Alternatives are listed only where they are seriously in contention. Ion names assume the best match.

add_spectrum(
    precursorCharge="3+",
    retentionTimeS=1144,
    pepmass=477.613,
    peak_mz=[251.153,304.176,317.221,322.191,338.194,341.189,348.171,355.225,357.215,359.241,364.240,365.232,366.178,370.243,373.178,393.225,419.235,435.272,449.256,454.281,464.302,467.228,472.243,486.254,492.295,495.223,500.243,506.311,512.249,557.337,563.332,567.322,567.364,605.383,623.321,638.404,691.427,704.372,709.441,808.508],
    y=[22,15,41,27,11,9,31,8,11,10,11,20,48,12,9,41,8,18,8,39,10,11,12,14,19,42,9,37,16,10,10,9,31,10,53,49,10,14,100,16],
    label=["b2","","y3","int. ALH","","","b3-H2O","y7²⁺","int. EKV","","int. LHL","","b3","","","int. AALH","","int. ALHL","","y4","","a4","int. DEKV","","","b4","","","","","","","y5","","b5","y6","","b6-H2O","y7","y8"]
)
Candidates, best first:
#1 HLDEKVAALHLGK	99%
Elemental formula: C64H107N19O18; Theoretical neutral mass: 1429.8041 Da; Matched intensity: 71%; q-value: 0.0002; Order not fixed by the main ion series: H1-L2, L11-K13

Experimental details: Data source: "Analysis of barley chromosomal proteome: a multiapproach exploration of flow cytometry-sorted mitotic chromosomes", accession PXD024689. Species: Hordeum vulgare. Conditions of this sample: strain: Morex. Cleaved with trypsin. Acquisition instrument: maXis.